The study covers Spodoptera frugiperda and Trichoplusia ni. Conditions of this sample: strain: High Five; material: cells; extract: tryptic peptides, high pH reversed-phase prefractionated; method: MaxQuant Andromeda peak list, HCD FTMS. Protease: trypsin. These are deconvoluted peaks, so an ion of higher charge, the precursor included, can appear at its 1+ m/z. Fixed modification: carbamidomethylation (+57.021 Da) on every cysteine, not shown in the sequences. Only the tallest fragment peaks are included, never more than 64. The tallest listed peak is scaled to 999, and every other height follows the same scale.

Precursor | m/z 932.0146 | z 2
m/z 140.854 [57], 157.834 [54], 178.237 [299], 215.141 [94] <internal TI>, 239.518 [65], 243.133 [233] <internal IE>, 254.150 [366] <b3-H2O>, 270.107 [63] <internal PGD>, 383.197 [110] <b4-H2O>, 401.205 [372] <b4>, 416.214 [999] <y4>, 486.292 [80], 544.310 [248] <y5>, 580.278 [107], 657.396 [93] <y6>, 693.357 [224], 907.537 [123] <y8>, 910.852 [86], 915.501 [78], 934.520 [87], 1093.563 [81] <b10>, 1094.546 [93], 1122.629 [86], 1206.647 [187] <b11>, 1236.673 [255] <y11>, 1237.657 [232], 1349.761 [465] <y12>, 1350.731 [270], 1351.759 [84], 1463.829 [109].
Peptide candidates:
* GTIEIIN(deam)DVHILKPGDK (prob. 0.75)